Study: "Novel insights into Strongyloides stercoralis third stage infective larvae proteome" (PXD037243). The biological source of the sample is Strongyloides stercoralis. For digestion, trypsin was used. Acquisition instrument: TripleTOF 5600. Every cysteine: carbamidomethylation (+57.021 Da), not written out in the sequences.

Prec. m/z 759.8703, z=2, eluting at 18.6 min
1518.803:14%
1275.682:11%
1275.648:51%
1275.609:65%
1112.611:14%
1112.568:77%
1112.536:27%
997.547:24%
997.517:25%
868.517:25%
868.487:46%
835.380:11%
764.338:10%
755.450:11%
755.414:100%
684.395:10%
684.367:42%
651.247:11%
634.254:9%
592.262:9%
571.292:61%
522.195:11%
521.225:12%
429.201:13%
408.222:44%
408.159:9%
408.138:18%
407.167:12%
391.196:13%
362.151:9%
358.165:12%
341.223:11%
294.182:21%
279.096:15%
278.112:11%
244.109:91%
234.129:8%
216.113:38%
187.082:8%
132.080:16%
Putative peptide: GWYDEIALYNFK, 0.99
Modifications: none | Chemical formula: C74H99N15O20 | Mass error: +4.6 ppm | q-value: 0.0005 | Observed mass: 1517.726 Da | Residues the ladder does not order: G1-W2, F11-K12
Fragment ions: 294.18 is y2 | 408.22 is y3 | 571.29 is y4 | 684.37 is y5 | 755.41 is y6 | 868.49 is y7 | 997.55 is y8 | 1112.57 is y9 | 1275.61 is y10 | 244.11 is b2 | 407.17 is b3 | 522.20 is b4 | 651.25 is b5 | 764.34 is b6 | 391.20 is y3-NH3 | 216.11 is a2 | 278.11 is int YN | 279.10 is int YD | 408.14 is int YDE | 429.20 is int DEIA | 521.23 is int YDEI